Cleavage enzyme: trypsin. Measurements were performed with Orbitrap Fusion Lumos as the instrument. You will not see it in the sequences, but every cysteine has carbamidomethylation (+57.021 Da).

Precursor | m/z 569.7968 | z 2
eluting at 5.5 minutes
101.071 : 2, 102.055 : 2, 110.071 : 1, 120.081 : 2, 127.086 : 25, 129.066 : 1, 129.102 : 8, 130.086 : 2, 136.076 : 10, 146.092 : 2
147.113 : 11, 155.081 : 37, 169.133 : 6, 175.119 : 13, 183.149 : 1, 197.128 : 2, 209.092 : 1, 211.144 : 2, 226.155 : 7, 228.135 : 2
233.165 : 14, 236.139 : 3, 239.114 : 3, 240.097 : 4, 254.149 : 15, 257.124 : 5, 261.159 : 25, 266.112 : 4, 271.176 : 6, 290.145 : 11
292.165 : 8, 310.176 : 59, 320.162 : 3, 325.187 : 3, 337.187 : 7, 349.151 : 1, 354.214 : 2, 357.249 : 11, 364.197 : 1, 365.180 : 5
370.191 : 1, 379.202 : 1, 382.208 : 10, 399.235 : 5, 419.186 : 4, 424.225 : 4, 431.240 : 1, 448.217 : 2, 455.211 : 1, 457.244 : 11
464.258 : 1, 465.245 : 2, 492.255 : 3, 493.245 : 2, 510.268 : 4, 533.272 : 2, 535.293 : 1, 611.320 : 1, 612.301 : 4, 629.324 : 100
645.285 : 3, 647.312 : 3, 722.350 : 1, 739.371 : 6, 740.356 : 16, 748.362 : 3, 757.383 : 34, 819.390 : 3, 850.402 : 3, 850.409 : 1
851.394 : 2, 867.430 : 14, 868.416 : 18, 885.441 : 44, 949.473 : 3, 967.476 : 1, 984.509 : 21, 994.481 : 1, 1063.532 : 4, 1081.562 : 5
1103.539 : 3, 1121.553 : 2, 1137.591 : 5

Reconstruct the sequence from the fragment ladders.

For the precursor at m/z 569.7968 in charge state 2+, the neutral mass is 1137.579 Da.

Here is the y series, read from the C-terminus and starting from water plus a proton (19.018):
y1 175.119: +156.101 = R
y2 290.145: +115.026 = D
y3 419.186: +129.041 = E
y5 629.324: +210.138 = a gap (could be L/I + P, in either order)
y6 757.383: +128.059 = Q
y7 885.441: +128.058 = Q
y8 984.509: +99.068 = V
y9 1081.562: +97.053 = P
Subtracting the last y ion from MH+: 57.02 = G

b ions: N-terminus first, starting mass one proton (1.007):
b2 155.081: +154.074 = a gap (could be G + P, in either order)
b3 254.149: +99.068 = V
b4 382.208: +128.059 = Q
b5 510.268: +128.060 = Q

The steps fix GPVQQ[210.138 Da]EDR, where a mass stands for residues that they leave open.

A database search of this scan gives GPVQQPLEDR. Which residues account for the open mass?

210.138: PL, 210.137 by calculation
Total: 1137.578 Da calculated, 1137.579 Da from the precursor.

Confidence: 99%
Peak labels:
101.071,Q immonium
102.055,E immonium
127.086,a2
155.081,b2
169.133,int(PV-CO)
175.119,y1
183.149,int(PL-CO)
197.128,int(PV)
211.144,int(PL)
226.155,a3
228.135,int(VQ)
236.139,b3-H2O
254.149,b3
257.124,int(QQ)
290.145,y2
325.187,int(PVQ)
354.214,a4
364.197,b4-H2O
365.180,b4-NH3
370.191,y6-H2O++
382.208,b4
419.186,y3
455.211,int(PLED)
492.255,b5-H2O
493.245,b5-NH3
510.268,b5
611.320,y5-H2O
612.301,y5-NH3
629.324,y5
739.371,y6-H2O
740.356,y6-NH3
757.383,y6
867.430,y7-H2O
868.416,y7-NH3
885.441,y7
967.476,y8-NH3
984.509,y8
1081.562,y9